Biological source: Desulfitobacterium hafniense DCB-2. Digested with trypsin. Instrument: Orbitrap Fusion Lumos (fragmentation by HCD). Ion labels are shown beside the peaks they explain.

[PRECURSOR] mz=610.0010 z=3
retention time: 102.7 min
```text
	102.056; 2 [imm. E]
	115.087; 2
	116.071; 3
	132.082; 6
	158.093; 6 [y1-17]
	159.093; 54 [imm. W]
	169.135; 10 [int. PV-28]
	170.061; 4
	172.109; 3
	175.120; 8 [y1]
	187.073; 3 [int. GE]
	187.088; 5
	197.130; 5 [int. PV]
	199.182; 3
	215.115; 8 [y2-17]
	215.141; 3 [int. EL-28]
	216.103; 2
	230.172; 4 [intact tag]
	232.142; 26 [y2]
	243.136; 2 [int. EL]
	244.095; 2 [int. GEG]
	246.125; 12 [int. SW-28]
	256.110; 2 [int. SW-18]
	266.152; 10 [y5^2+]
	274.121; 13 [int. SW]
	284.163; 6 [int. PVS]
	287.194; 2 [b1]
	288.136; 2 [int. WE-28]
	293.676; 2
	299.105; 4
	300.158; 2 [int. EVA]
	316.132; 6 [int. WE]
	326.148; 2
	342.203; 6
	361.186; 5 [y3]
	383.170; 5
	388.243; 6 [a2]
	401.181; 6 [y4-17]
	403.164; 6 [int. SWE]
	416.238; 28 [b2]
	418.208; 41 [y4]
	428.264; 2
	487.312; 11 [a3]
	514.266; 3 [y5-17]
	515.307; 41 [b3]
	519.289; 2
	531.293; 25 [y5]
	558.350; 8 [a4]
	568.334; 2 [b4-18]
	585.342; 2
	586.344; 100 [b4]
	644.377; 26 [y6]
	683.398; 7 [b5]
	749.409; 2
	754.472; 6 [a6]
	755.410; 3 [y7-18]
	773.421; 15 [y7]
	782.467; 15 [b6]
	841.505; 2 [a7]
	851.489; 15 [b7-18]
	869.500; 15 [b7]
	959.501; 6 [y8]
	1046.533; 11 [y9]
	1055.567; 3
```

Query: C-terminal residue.
The residue is arginine (R).

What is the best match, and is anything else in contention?
(+229.16)-GEVAPVSWELLGEGR [99%]